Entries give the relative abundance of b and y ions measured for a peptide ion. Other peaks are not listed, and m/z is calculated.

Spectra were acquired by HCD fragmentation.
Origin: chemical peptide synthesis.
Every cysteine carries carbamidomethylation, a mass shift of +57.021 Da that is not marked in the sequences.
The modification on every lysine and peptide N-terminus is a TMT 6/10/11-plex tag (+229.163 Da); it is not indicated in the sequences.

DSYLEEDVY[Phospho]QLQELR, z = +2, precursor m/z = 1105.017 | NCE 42
175.119 <77%> "y1"
288.203 <65%> "y2"
345.197 <100%> "b1"
417.246 <18%> "y3"
432.229 <79%> "b2"
545.304 <19%> "y4"
595.292 <78%> "b3"
658.388 <15%> "y5"
708.377 <53%> "b4"
786.447 <10%> "y6"
837.419 <40%> "b5"
966.462 <18%> "b6"
1029.476 <5%> "y7"
1081.489 <77%> "b7"
1128.545 <20%> "y8"
1180.557 <20%> "b8"
1243.572 <4%> "y9"
1372.614 <3%> "y10"
1423.587 <4%> "b9"
1551.645 <3%> "b10"
1614.741 <3%> "y12"

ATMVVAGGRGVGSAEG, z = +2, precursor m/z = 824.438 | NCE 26
301.207 <26%> "b1"
402.255 <17%> "b2"
420.173 <9%> "y5"
533.295 <22%> "b3"
536.810 <22%> "b9 2+"
614.855 <12%> "b11 2+"
632.364 <30%> "b4"
686.882 <11%> "b13 2+"
722.401 <27%> "b14 2+"
731.432 <26%> "b5"
786.922 <100%> "b15 2+"
802.469 <39%> "b6"
846.406 <28%> "y10"
917.444 <31%> "y11"
1016.512 <31%> "y12"
1115.580 <15%> "y13"
1347.669 <20%> "y15"

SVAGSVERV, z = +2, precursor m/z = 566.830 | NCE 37
118.086 <8%> "y1"
274.187 <75%> "y2"
317.202 <70%> "b1"
403.230 <8%> "y3"
416.271 <44%> "b2"
487.308 <36%> "b3"
502.298 <15%> "y4"
508.290 <99%> "b8 2+"
544.329 <37%> "b4"
589.330 <5%> "y5"
631.361 <100%> "b5"
646.352 <18%> "y6"
717.389 <41%> "y7"
730.430 <52%> "b6"
816.457 <23%> "y8"
859.472 <45%> "b7"

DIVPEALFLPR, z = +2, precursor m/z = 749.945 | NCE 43
175.119 <16%> "y1"
272.172 <29%> "y2"
345.197 <100%> "b1"
385.256 <7%> "y3"
458.281 <60%> "b2"
532.324 <5%> "y4"
557.350 <62%> "b3"
645.408 <2%> "y5"
654.402 <1%> "b4"
716.445 <17%> "y6"
783.445 <14%> "b5"
845.488 <2%> "y7"
854.482 <24%> "b6"
942.541 <27%> "y8"
967.566 <11%> "b7"
1041.609 <7%> "y9"
1114.635 <3%> "b8"
1154.693 <12%> "y10"

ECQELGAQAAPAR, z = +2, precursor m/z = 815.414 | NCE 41
175.119 <91%> "y1"
246.156 <5%> "y2"
343.209 <58%> "y3"
359.213 <69%> "b1"
414.246 <31%> "y4"
485.283 <23%> "y5"
519.243 <41%> "b2"
556.296 <5%> "y11 2+"
613.342 <12%> "y6"
647.302 <43%> "b3"
684.379 <12%> "y7"
741.400 <36%> "y8"
776.345 <100%> "b4"
854.484 <43%> "y9"
889.429 <36%> "b5"
946.450 <50%> "b6"
983.527 <16%> "y10"
1017.487 <38%> "b7"
1111.585 <12%> "y11"
1145.546 <24%> "b8"
1216.583 <14%> "b9"
1271.616 <26%> "y12"
1287.620 <6%> "b10"

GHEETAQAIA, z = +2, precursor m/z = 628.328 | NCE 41
203.139 <8%> "y2"
287.192 <6%> "b1"
392.195 <100%> "b5 2+"
424.251 <40%> "b2"
427.714 <48%> "b6 2+"
491.743 <32%> "b7 2+"
527.262 <8%> "b8 2+"
553.293 <25%> "b3"
682.336 <31%> "b4"
783.383 <23%> "b5"
854.421 <35%> "b6"
982.479 <11%> "b7"
1053.516 <3%> "b8"